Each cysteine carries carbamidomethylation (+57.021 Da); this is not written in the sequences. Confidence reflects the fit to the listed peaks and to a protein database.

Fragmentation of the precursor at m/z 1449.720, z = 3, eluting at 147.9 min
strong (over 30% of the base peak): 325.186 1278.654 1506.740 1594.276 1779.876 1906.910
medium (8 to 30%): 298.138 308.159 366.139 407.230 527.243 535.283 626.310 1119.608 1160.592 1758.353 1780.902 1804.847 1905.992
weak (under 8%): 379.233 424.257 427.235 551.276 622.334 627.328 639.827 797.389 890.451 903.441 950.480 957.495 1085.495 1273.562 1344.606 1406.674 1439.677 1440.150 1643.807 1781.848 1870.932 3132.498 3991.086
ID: [Gln->pyro-Glu]-QVPVQPEATQVPLVSSTSEGYTASQPLYQPSHATEQRPQK [probable]
Modifications: cyclisation to pyroglutamate on the N-terminus
Explained intensity: 67%
Bonds covered: 11 of 39
Protein match: Caprin-1 (CAPRIN1, Q14444)
Neutral mass: 4346.138 Da
Order not fixed by the main ion series: Q1-P3, P6-A8, T9-Q10, P12-V14, S15-Q25, P26-Q29, P30-H32, A33-T34, E35-K40
Peak labels: 957.495 y8 | 1278.654 y11 | 639.827 y11²⁺ | 1779.876 y15 | 890.451 y15²⁺ | 1439.677 y26²⁺ | 1594.276 y29²⁺ | 1643.807 y30²⁺ | 1758.353 y32²⁺ | 1906.910 y35²⁺ | 308.159 b3 | 407.230 b4 | 535.283 b5 | 1160.592 b11 | 1781.848 b34²⁺ | 379.233 a4 | 298.138 int(PEA) | 325.186 int(PVQ) | 527.243 int(PEATQ) | 551.276 int(PVQPE) | 626.310 int(PEATQV)

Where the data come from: Organism of origin: Homo sapiens. Sample conditions: strain: OVISE; material: cultured cells; genotype: ARID1A mutant with tet-inducible wild-type ARID1A; treatment: vehicle (DMSO); time: 96 h; medium: RPMI 1640 with 10% fetal calf serum. Fragmentation | HCD.